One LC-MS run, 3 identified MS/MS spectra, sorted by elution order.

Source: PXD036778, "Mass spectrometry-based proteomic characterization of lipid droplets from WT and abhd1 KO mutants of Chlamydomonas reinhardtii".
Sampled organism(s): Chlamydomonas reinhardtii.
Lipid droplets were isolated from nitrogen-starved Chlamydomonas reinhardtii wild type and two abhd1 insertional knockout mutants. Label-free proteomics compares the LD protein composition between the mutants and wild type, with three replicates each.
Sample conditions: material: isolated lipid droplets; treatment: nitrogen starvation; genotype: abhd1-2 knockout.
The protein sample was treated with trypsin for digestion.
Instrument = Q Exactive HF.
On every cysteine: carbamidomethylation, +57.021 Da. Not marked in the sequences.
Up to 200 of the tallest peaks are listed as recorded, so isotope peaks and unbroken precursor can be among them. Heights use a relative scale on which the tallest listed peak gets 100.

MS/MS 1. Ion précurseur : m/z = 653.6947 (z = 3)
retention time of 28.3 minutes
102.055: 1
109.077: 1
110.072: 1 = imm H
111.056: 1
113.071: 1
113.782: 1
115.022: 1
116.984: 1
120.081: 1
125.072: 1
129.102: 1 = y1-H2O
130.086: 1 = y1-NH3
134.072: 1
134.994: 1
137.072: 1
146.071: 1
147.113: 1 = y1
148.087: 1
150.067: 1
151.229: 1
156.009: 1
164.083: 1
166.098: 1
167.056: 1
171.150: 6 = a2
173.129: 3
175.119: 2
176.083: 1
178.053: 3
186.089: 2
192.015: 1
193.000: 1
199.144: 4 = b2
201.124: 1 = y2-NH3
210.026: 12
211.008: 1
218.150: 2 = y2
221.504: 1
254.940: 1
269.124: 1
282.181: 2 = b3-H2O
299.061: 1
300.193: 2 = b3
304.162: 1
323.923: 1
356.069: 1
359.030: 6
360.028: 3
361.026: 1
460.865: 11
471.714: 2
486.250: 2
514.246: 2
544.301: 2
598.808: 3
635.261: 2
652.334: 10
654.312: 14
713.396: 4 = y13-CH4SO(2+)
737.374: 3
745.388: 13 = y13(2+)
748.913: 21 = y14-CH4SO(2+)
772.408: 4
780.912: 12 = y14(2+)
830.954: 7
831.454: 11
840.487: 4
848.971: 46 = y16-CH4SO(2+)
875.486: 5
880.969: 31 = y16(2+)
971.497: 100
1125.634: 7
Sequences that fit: {"VVTVASVTHRTTVM[+15.9949]KDAK": "90%"}

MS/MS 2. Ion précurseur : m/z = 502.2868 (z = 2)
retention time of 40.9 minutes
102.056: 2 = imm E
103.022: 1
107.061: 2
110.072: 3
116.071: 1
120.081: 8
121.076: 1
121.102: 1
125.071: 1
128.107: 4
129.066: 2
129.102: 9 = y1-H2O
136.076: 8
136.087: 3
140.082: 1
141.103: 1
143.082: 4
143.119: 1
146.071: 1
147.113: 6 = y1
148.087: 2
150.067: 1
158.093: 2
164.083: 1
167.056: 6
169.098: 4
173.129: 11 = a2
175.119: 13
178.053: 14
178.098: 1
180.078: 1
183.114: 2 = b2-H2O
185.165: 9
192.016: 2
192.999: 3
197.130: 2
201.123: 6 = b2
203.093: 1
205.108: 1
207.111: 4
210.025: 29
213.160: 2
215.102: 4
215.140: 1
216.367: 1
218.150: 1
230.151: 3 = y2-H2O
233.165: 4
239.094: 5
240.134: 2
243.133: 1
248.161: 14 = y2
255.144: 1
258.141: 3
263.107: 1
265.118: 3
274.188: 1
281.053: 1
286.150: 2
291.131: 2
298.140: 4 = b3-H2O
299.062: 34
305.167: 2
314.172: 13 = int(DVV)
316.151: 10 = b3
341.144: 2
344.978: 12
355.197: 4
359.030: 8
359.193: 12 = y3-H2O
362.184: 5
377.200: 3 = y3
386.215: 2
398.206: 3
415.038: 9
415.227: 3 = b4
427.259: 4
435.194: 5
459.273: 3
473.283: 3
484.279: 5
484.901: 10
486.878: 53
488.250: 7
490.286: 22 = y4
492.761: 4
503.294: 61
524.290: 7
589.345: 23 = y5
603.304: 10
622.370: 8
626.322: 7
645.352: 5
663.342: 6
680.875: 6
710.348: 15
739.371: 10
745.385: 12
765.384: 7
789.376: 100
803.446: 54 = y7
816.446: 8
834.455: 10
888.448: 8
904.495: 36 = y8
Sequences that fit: {"VTDVVLETK": "99%"}

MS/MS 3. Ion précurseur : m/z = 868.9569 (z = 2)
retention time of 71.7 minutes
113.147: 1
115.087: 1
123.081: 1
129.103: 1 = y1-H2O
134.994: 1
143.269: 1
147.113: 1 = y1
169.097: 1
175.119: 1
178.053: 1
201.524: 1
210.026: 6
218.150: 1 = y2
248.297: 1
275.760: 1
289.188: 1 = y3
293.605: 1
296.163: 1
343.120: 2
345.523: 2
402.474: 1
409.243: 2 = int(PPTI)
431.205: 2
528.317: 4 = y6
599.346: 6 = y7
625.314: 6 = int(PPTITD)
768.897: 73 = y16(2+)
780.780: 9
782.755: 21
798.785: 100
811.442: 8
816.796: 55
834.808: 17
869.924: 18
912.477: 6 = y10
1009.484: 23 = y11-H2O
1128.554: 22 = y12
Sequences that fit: {"LSPPTITDTPDAPAAAAK": "90%"}